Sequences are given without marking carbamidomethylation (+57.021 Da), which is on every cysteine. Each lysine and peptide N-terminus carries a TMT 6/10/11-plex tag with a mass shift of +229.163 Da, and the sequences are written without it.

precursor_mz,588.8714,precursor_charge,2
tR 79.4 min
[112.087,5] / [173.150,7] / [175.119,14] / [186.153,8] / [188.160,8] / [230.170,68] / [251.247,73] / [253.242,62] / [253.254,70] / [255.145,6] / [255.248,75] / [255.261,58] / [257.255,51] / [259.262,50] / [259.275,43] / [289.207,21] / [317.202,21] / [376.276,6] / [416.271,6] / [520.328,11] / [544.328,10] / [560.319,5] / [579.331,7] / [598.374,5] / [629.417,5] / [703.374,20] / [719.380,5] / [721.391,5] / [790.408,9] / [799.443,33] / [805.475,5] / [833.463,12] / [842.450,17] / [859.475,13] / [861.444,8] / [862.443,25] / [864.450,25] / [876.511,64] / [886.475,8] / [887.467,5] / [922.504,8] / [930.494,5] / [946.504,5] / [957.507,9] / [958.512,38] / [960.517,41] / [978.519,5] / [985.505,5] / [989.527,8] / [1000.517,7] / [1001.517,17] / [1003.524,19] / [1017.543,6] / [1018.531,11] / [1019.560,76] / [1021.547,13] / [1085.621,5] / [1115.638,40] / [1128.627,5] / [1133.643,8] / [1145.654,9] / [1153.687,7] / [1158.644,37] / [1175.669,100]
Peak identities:
230.17	tag ion
289.21	a1
317.20	b1
376.28	y1
416.27	b2
520.33	y3
544.33	b4
Putative IDs:
#1 SVAGISGK - 90%
Modifications: only the fixed ones
Monoisotopic mass: 1175.7280 Da
Mass error: +0.2 ppm
Bonds covered: 5 of 7
From protein: ER lumen protein-retaining receptor (MGAL_10B063165, A0A8B6E1N7)
Protein's organism: Mytilus galloprovincialis
Order not shown by the fragments: A3-G4, S6-G7

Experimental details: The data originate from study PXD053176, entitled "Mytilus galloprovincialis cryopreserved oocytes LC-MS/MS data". Sample source (organism): Mytilus galloprovincialis. Recorded for this sample: material: oocytes; multiplexed conditions: seawater control, DMSO 1.5 M, ethylene glycol 1.5 M, each cryoprotectant with flash freezing or monitored slow freezing; fraction: 6. Proteolytic enzyme: trypsin. Data were collected on LTQ Orbitrap Elite.